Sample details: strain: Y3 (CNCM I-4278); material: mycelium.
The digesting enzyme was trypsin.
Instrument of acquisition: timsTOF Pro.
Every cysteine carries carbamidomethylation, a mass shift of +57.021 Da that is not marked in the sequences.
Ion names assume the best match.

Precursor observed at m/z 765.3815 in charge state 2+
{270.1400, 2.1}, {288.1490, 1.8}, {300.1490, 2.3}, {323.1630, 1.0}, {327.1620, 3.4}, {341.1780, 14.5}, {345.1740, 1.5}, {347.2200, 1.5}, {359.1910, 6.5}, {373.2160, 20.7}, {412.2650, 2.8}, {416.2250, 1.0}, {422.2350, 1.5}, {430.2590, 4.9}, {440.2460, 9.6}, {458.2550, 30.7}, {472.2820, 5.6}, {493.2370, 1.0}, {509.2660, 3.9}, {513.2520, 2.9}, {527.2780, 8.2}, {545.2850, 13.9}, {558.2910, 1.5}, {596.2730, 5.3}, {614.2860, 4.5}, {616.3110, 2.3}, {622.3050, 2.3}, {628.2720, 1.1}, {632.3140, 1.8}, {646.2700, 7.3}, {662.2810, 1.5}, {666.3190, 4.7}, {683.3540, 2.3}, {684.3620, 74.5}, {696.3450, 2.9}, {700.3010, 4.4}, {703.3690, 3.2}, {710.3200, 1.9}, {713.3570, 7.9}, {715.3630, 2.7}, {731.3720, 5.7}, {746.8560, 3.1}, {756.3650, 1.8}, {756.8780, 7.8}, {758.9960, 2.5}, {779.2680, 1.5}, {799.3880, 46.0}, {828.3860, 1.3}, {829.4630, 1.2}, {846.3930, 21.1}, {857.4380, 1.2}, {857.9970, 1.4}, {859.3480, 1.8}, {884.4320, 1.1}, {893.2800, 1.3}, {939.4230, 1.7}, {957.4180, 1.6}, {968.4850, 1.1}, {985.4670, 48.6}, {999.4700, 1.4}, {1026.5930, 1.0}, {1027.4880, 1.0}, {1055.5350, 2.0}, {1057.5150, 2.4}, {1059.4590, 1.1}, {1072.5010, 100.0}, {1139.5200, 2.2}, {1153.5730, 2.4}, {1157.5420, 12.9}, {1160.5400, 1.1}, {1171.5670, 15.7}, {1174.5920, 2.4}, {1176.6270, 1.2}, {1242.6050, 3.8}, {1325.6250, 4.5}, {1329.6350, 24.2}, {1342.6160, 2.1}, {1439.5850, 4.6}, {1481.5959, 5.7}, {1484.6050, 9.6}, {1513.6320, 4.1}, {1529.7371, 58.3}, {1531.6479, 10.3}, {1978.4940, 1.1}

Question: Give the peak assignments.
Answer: 270.1400: b3-H2O, 288.1490: b3, 341.1780: b4-H2O, 345.1740: internal SAVS, 359.1910: b4, 373.2160: y3, 440.2460: b5-H2O, 458.2550: b5, 472.2820: y4, 493.2370: y8(2+), 527.2780: b6-H2O, 545.2850: b6, 684.3620: y6, 703.3690: a7, 713.3570: b7-H2O, 731.3720: b7, 756.3650: precursor-H2O(2+), 799.3880: y7, 828.3860: b8-H2O, 846.3930: b8, 985.4670: y8, 1072.5010: y9, 1139.5200: b11-H2O, 1157.5420: b11, 1171.5670: y10, 1242.6050: y11, 1329.6350: y12

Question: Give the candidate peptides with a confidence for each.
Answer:
* SISAVSWDPDVPTR (confidence 99%)